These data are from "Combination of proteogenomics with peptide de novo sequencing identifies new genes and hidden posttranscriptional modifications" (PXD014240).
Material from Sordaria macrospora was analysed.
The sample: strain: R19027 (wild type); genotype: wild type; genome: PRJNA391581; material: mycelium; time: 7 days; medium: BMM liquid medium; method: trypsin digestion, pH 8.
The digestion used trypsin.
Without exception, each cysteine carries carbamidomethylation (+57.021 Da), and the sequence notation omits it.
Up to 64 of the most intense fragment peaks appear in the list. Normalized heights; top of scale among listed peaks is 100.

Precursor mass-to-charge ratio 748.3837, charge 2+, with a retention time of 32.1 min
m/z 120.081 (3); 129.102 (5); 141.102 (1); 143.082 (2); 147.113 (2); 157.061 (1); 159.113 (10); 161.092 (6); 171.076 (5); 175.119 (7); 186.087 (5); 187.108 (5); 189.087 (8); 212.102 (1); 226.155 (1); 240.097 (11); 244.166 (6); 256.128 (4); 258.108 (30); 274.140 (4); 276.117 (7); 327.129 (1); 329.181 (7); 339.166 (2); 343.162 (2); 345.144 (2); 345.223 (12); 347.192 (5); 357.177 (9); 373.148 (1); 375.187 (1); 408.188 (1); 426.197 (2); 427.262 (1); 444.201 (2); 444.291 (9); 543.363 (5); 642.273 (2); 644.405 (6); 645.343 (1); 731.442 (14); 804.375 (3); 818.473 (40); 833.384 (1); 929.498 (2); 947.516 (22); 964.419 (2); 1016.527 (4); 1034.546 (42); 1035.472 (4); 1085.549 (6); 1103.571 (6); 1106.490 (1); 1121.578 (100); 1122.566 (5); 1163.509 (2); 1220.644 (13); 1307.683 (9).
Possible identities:
#1 TSSVSSESSTVVGLR 0.99
PTMs: none
Molecular formula: C60H106N18O26
Error: +0.2 ppm
Protein: Uncharacterized protein (SMACR_04977, A0A8S8ZDE1)
Peak identities:
y1: 175.12
y3: 345.22
y4: 444.29
y5: 543.36
y6: 644.41
y7: 731.44
y8: 818.47
y9: 947.52
y10: 1034.55
y11: 1121.58
y12: 1220.64
y13: 1307.68
b2: 189.09
b3: 276.12
b4: 375.19
y4-NH3: 427.26
y9-H2O: 929.50
y10-H2O: 1016.53
y11-H2O: 1103.57
y13-H2O++: 645.34
b2-H2O: 171.08
b3-H2O: 258.11
b4-H2O: 357.18
a2: 161.09
a4: 347.19
int. SV-CO: 159.11
int. SV: 187.11
int. SSV-H2O: 256.13
int. SSV: 274.14